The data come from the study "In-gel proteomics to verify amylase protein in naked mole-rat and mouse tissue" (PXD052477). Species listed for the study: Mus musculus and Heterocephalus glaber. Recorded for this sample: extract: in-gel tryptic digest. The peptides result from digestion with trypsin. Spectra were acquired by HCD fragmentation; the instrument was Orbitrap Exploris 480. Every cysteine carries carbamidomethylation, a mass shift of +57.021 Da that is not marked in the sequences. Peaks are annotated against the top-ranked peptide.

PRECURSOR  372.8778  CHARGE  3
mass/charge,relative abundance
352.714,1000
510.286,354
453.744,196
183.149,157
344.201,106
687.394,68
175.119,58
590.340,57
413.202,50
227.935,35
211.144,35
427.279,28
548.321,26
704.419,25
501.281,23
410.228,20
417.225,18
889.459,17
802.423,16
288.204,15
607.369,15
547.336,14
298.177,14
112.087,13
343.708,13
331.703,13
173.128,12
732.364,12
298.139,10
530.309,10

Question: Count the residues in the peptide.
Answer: A total of 9 residues.

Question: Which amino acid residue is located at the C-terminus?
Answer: Arginine, written R.

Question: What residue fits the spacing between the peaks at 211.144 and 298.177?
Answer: Spacing 87.033 -> serine (S), residue mass 87.032.

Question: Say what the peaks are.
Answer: y1+ (175.119); y2+ (288.204); y4+ (607.369); y5+ (704.419); y5++ (352.714); y6++ (410.228); y7++ (453.744); y8++ (510.286); b2+ (211.144); b3+ (298.177); b4+ (413.202); y3-NH3+ (427.279); y4-NH3+ (590.340); y5-NH3+ (687.394); y5-NH3++ (344.201); y6-NH3+ (802.423); y7-NH3+ (889.459); y8-H2O++ (501.281); a2+ (183.149); internal PYR (417.225); internal PYRL (530.309); imm(R-NH3) (112.087)

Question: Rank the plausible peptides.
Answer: PLSDPYRLR
Match probability: 99%

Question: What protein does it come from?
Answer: Carbonic anhydrase (CA3, A0A0P6IYI5, Heterocephalus glaber), residues 118 to 126; the same sequence is also encoded elsewhere (other genes: 1).

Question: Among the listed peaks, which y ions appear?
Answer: y1, y2, y4, y5, y6, y7 and y8.

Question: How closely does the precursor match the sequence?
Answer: The calculated m/z comes out at 372.8769, for an error of +2.5 ppm.

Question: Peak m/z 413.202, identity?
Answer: It is b4+ at m/z 413.202: the first 4 residues (PLSD), charge 1+.